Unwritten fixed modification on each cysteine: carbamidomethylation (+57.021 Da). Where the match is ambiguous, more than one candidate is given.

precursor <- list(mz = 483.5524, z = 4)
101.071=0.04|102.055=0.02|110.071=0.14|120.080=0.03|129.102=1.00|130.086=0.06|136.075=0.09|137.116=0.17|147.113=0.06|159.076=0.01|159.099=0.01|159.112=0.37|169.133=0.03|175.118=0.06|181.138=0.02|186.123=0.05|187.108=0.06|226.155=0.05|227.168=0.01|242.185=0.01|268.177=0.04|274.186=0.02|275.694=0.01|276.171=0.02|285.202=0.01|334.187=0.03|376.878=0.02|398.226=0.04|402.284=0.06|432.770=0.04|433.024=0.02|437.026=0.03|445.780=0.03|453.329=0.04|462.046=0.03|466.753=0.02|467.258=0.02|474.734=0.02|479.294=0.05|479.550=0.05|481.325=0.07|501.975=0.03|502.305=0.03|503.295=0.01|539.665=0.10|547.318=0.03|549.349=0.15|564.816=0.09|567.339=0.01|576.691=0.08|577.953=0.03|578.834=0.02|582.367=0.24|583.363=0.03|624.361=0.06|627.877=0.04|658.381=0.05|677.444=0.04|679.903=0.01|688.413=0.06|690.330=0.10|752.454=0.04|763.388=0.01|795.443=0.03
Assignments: 120.080 immonium F; 159.112 a2; 175.118 y1; 187.108 b2; 274.186 y2; 402.284 y3; 437.026 y14^4+; 445.780 y7^2+; 479.294 precursor-NH3^4+; 501.975 y12^3+; 502.305 y12^3+ isotope; 503.295 y8^2+; 539.665 y13^3+; 549.349 y4; 567.339 y9^2+; 582.367 y14^3+; 624.361 y10^2+; 627.877 b11^2+; 677.444 y5; 679.903 y11-NH3^2+; 688.413 y11^2+; 752.454 y12^2+
Peptide candidates:
1. SVKIKKNKDNVKFKVR [very high]
Mods: none; Formula: C87H155N27O22; Precursor error: -1.8 ppm; Matched intensity: 36%; Neutral mass: 1930.180 Da

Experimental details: The sample was taken from Homo sapiens. Conditions of this sample: material: cell lysate; method: SILAC, Q Exactive; silac pair: MCF-10A vs MCF-7. Digested with trypsin. Fragmentation = HCD.